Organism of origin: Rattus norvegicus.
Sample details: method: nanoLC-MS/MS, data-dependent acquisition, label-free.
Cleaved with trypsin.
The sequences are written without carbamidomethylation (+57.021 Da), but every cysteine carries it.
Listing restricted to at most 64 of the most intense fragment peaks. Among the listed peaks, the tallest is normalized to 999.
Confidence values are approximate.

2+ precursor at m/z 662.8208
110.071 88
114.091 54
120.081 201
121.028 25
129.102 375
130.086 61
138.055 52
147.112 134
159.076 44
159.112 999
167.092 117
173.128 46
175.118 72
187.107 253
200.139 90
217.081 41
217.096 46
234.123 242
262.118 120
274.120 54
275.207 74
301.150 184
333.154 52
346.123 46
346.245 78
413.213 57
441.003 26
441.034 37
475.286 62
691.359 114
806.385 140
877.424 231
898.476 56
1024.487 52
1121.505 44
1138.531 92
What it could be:
  SVNFADSEEAKK	confident
Mods: none | Calculated mass: 1323.6307 Da | Peptide ends: one end was not made by the enzyme | Order taken from the database: S1-V2, S7-E8
Interpreted peaks:
  120.081 immonium F
  129.102 y(1)-H2O
  130.086 y(1)-NH3
  147.112 y(1)
  159.112 a(2)
  187.107 b(2)
  200.139 internal AK
  217.081 internal SE
  234.123 internal NF-CO
  262.118 internal NF
  275.207 y(2)
  301.150 b(3)
  333.154 internal NFA
  346.123 internal SEE
  346.245 y(3)
  475.286 y(4)
  691.359 y(6)
  806.385 y(7)
  877.424 y(8)
  1024.487 y(9)
  1121.505 y(10)-NH3
  1138.531 y(10)